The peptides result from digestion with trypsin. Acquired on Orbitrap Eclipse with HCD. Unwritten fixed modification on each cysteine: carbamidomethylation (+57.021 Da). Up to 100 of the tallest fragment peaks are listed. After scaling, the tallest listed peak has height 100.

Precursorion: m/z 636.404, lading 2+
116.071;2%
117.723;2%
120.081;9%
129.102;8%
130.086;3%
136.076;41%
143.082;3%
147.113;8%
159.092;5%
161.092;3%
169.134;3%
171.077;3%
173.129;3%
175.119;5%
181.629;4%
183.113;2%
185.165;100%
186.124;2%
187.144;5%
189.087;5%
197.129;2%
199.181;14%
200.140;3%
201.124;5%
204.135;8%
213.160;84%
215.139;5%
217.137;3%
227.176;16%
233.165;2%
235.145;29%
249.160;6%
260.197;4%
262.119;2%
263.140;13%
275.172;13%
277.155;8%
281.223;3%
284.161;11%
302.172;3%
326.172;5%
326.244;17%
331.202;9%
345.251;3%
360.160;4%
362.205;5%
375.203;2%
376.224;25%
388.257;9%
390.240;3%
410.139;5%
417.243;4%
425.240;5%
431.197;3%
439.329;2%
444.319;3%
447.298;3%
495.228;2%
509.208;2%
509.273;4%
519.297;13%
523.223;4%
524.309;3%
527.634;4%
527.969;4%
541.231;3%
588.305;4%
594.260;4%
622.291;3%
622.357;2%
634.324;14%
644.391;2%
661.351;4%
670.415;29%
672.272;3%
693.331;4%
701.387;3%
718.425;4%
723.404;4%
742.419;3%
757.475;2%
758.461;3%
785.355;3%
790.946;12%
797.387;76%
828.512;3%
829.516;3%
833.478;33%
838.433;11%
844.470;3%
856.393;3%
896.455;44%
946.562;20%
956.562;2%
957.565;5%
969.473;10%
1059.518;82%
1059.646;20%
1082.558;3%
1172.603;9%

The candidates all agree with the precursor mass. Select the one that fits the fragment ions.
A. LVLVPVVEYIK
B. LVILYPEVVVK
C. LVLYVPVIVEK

B, which is LVILYPEVVVK.

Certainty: 0.99
Ions assigned: 129.102: y1-18, 130.086: y1-17, 136.076: Imm-Y, 147.113: y1, 185.165: a2, 213.160: b2, 326.172: int PEV, 326.244: b3, 345.251: y3, 390.240: int ILY, 417.243: y7^2, 425.240: int PEVV, 439.329: b4, 444.319: y4, 524.309: int PEVVV, 670.415: y6, 833.478: y7, 946.562: y8, 1059.646: y9
Probable second peptide in the scan: VLYVYDMLAGK (2+, m/z 636.34): 204.135: y2, 275.172: y3, 376.224: b3, 388.257: y4, 519.297: y5, 634.324: y6, 797.387: y7, 896.455: y8, 1059.518: y9, 1172.603: y10